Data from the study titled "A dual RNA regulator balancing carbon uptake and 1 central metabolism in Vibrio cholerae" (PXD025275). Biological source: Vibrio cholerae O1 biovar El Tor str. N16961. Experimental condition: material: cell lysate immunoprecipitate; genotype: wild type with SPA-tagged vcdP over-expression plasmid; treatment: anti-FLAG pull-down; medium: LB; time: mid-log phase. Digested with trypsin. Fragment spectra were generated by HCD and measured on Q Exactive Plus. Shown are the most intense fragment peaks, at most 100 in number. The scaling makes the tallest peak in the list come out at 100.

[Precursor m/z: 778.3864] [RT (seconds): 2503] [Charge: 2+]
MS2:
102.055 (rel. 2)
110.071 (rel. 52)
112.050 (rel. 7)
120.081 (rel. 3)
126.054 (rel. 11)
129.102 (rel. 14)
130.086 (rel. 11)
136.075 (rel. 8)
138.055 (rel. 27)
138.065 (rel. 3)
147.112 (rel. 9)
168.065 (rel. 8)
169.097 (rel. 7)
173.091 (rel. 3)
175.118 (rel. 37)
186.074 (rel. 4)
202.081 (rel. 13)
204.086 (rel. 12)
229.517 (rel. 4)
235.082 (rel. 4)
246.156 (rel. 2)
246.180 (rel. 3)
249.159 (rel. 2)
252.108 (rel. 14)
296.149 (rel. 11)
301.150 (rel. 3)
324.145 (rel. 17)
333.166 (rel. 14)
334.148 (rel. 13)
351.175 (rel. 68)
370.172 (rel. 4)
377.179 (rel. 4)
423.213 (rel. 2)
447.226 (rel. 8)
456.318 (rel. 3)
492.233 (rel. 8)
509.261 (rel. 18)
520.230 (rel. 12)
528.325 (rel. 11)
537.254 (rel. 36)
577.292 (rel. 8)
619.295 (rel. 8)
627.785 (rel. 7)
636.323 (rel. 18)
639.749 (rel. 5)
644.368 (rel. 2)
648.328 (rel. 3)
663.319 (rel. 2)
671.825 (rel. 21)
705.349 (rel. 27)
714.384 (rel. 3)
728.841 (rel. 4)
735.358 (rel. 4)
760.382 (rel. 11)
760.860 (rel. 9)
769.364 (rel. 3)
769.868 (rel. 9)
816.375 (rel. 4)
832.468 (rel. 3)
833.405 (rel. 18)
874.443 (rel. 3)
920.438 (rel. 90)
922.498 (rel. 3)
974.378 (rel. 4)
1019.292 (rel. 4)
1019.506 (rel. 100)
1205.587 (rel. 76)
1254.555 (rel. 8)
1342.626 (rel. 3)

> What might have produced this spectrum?
VNHWVSQGASLSDR
Conf.: confident

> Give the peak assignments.
y10 1019.51, y9 920.44, y11 1205.59, b3 351.18, Imm-H 110.07, y1 175.12, b4 537.25, y7 705.35, y12^2+ 671.83, y8 833.41, a4 509.26, b5 636.32, internal HW 324.15, internal NH 252.11, b3-H2O 333.17, b3-NH3 334.15, b4-NH3 520.23, internal HW-CO 296.15, prec-NH3^2+ 769.87, y5 577.29, b5-NH3 619.30, y3 377.18, y13^2+ 728.84, y8-NH3 816.38, y6 648.33, internal HWV 423.21, y12-NH3^2+ 663.32

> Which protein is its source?
Small ribosomal subunit protein bS16 (rpsP, Q9KUG0), residues 57 to 70.

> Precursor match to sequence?
Theory gives m/z 778.3842; the error is then +2.8 ppm.

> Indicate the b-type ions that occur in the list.
b3, b4 and b5.